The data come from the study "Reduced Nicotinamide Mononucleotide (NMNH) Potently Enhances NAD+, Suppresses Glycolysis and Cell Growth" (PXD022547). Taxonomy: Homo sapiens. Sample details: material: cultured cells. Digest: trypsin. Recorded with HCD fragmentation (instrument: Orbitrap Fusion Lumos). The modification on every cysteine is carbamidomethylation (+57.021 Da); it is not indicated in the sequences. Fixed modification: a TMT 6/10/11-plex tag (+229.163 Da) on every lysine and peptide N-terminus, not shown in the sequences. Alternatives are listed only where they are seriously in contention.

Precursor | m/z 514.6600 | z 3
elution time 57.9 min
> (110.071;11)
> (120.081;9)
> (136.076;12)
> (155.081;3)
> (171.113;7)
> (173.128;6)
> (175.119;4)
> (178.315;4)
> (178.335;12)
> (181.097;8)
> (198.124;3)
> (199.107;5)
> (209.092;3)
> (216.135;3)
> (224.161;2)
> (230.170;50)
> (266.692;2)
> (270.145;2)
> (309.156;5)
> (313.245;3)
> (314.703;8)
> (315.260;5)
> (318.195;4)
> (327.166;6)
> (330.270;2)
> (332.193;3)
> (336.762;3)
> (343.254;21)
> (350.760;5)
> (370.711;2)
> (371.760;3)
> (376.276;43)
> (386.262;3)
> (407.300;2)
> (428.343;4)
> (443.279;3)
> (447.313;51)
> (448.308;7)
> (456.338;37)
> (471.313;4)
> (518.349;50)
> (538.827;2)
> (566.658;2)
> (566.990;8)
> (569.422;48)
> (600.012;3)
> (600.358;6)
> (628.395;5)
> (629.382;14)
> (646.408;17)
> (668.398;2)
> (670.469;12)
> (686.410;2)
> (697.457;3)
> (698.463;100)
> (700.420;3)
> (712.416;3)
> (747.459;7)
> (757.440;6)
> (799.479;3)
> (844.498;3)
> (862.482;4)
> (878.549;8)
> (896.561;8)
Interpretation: LILEPTQAAK (confidence 99%)
PTMs: only the fixed ones
Molecular formula: C65[13C]8H126N14[15N]2O19
Theoretical neutral mass: 1540.9594 Da
Matched intensity: 75%
Cleavages seen: 9 of 9
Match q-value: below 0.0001
Organism: Homo sapiens
Precursor neutral mass: 1540.958 Da
Fragment ions: 171.11: PT-CO internal; 181.10: PT-H2O internal; 199.11: PT internal; 224.16: y2++; 230.17: whole tag; 309.16: PTQ-H2O internal; 315.26: a1+; 327.17: PTQ internal; 343.25: b1+; 376.28: y1+; 428.34: a2+; 447.31: y2+; 456.34: b2+; 518.35: y3+; 569.42: b3+; 600.36: y9++; 628.40: y4-H2O+; 629.38: y4-NH3+; 646.41: y4+; 670.47: a4+; 698.46: b4+; 747.46: y5+; 878.55: b6-H2O+; 896.56: b6+